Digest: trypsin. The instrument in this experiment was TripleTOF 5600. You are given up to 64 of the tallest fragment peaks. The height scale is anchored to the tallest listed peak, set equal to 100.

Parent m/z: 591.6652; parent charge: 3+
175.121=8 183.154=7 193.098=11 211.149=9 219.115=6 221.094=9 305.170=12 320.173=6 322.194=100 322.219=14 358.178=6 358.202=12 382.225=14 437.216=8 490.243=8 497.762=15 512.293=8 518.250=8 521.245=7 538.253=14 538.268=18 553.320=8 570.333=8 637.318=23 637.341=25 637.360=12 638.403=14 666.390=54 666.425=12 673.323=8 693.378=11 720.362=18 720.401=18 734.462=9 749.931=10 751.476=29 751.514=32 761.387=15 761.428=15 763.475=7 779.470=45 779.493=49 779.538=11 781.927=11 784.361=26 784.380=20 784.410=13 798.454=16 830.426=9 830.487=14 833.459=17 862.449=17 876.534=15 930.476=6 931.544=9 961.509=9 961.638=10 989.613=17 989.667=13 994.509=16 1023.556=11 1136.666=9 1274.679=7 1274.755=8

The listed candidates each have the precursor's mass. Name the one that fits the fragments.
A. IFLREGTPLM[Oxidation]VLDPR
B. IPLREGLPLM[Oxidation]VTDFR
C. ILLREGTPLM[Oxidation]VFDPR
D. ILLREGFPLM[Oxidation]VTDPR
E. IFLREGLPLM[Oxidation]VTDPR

Choice B, IPLREGLPLM[Oxidation]VTDFR. Series b and y, matched ions: 3 for A, 17 for B, 2 for C, 2 for D and 2 for E.

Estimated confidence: 99%
Matched peaks: 175.121: y(1), 322.194: y(2), 437.216: y(3), 219.115: y(3)^2, 538.268: y(4), 637.341: y(5), 784.361: y(6), 994.509: y(8), 497.762: y(8)^2, 781.927: y(13)^2, 830.426: y(14)^2, 211.149: b(2), 666.390: b(6), 779.470: b(7), 876.534: b(8), 989.613: b(9), 1136.666: b(10), 305.170: y(2)-NH3, 521.245: y(4)-NH3, 720.362: y(6)-CH4SO, 833.459: y(7)-CH4SO, 749.931: y(13)-CH4SO^2, 798.454: y(14)-CH4SO^2, 183.154: a(2), 638.403: a(6), 961.638: a(9), 570.333: parent-CH4SO^3, 358.178: internal PLM[Oxidation], 553.320: internal PLREG, 673.323: internal PLM[Oxidation]VTD